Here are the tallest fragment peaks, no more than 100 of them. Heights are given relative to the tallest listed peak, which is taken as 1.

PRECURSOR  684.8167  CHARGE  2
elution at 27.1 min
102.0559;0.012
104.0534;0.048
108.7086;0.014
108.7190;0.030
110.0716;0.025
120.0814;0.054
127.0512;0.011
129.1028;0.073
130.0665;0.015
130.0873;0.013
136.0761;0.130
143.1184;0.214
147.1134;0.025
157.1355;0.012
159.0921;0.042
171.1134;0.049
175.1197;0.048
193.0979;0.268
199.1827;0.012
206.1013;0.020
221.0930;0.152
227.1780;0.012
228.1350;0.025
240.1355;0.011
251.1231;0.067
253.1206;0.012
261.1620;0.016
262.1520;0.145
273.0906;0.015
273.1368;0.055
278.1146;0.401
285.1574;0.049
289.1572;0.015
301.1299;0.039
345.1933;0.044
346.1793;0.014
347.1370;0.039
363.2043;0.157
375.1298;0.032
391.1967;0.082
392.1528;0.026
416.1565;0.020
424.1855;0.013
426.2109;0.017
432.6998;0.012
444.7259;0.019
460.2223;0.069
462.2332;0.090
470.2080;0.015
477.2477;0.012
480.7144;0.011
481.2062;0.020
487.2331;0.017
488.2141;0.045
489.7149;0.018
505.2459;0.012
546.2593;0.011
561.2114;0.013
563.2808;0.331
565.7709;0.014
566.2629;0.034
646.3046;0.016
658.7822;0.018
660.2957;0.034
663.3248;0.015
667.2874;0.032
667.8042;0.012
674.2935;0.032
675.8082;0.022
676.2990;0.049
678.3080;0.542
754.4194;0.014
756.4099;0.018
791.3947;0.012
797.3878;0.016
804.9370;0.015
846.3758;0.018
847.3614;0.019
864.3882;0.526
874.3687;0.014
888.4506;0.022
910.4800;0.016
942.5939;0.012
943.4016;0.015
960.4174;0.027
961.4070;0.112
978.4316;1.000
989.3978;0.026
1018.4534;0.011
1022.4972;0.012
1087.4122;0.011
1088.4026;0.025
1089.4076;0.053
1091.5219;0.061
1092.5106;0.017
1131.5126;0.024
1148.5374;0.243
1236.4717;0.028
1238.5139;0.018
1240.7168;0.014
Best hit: GYGINWDTAESR
Certainty: 0.99
PTMs: none; Molecular formula: C59H85N17O21; Share of listed intensity explained: 81%; Source protein: Formate acetyltransferase, putative (DVU_2272, Q729S7); Taxon: Nitratidesulfovibrio vulgaris; Precursor neutral mass: 1367.619 Da; Order taken from the database: G1-Y2
Peak assignments:
m/z 175.1197: y1
m/z 262.1520: y2
m/z 462.2332: y4
m/z 563.2808: y5
m/z 678.3080: y6
m/z 864.3882: y7
m/z 432.6998: y7^2
m/z 489.7149: y8^2
m/z 1091.5219: y9
m/z 546.2593: y9^2
m/z 1148.5374: y10
m/z 221.0930: b2
m/z 278.1146: b3
m/z 391.1967: b4
m/z 505.2459: b5
m/z 978.4316: b9
m/z 660.2957: y6-18
m/z 846.3758: y7-18
m/z 847.3614: y7-17
m/z 424.1855: y7-17^2
m/z 480.7144: y8-18^2
m/z 481.2062: y8-17^2
m/z 1131.5126: y10-17
m/z 565.7709: y10-18^2
m/z 566.2629: y10-17^2
m/z 487.2331: b5-18
m/z 488.2141: b5-17
m/z 674.2935: b6-17
m/z 960.4174: b9-18
m/z 961.4070: b9-17
m/z 193.0979: a2
m/z 363.2043: a4
m/z 477.2477: a5
m/z 675.8082: parent-18^2
m/z 676.2990: parent-17^2
m/z 143.1184: int GI-28
m/z 171.1134: int GI
m/z 228.1350: int IN
m/z 273.1368: int NW-28
m/z 285.1574: int GIN
m/z 301.1299: int NW
m/z 416.1565: int NWD
m/z 102.0559: immonium E
m/z 136.0761: immonium Y
m/z 159.0921: immonium W

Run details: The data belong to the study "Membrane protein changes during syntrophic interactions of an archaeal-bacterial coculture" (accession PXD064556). The study's record names Nitratidesulfovibrio vulgaris str. Hildenborough and Methanococcus maripaludis S2. Conditions of this sample: material: whole cells; medium: CCMA medium, anaerobic, 37 °C; time: stationary phase. The digestion used trypsin. Instrument and fragmentation method: Orbitrap Exploris 480, HCD.